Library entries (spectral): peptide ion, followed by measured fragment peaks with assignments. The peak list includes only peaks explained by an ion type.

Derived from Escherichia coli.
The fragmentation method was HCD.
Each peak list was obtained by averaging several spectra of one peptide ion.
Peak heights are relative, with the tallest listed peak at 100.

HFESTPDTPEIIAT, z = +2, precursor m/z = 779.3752
110.072; 42 <imm(H)>
120.066; 8 <y1>
120.081; 8 <imm(F)>
157.133; 8 <int(IA-CO)>
173.092; 24 <y2-H2O>
185.128; 15 <int(IA)>
191.102; 13 <y2>
199.107; 12 <int(TP)>
199.180; 6 <int(II-CO)>
227.102; 60 <int(PE)>
227.175; 7 <int(II)>
285.134; 14 <b2>
286.176; 14 <y3-H2O>
340.186; 25 <int(PEI)>
396.165; 6 <b3-H2O>
414.176; 7 <b3>
453.272; 6 <int(PEII)>
458.194; 9 <b8²⁺>
497.716; 15 <b9-H2O²⁺>
506.722; 14 <b9²⁺>
540.228; 11 <int(PDTPE)>
562.238; 20 <b10-H2O²⁺>
571.243; 19 <b10²⁺>
584.246; 18 <b5-H2O>
602.256; 29 <b5>
627.783; 10 <b11²⁺>
653.313; 6 <int(PDTPEI)>
814.335; 18 <b7>
897.372; 24 <b8-H2O>
915.383; 72 <b8>
1141.479; 100 <b10>
1226.568; 8 <a11>
1254.563; 53 <b11>
1367.645; 9 <b12>
How sure: 99%

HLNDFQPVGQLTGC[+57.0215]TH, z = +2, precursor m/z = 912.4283
120.081; 16 <imm(F)>
156.077; 63 <y1>
223.156; 72 <a2>
228.134; 10 <int(LN)>
239.113; 12 <y2-H2O>
251.151; 100 <b2>
257.125; 38 <y2>
347.183; 30 <b3-H2O>
365.193; 12 <b3>
417.157; 18 <y3>
474.176; 24 <y4>
480.222; 31 <b4>
575.223; 21 <y5>
599.302; 13 <a5>
627.291; 20 <b5>
688.308; 16 <y6>
738.327; 15 <b6-NH3>
755.342; 65 <b6>
873.388; 44 <y8>
1051.500; 16 <y10-H2O>
1069.505; 91 <y10>
1180.542; 22 <y11-NH3>
How sure: 99%

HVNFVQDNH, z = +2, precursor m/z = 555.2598
110.072; 100 <imm(H)>
120.081; 22 <imm(F)>
138.067; 8 <y1-H2O>
156.077; 36 <y1>
209.140; 63 <a2>
234.124; 4 <int(NF-CO)>
237.135; 34 <b2>
252.110; 6 <y2-H2O>
253.094; 11 <y2-NH3>
262.119; 6 <int(NF)>
270.120; 12 <y2>
323.184; 11 <a3>
333.167; 11 <b3-H2O>
334.152; 12 <b3-NH3>
351.178; 4 <b3>
385.147; 7 <y3>
470.253; 4 <a4>
495.196; 4 <y4-H2O>
496.180; 8 <y4-NH3>
498.247; 8 <b4>
513.207; 5 <y4>
597.315; 6 <b5>
612.275; 5 <y5>
840.402; 4 <b7>
856.360; 7 <y7-NH3>
873.387; 11 <y7>
955.430; 6 <y8-NH3>
972.454; 4 <y8>
How sure: 99%

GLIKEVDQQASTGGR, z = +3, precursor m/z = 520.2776
143.119; 73 <a2>
171.114; 30 <b2>
175.120; 32 <y1>
289.164; 21 <y3>
390.213; 28 <y4>
472.243; 12 <int(KEVD)>
477.245; 100 <y5>
541.339; 10 <b5>
548.282; 86 <y6>
640.407; 15 <b6>
659.316; 10 <y7-NH3>
676.341; 20 <y7>
755.436; 28 <b7>
883.490; 11 <b8>
How sure: 99%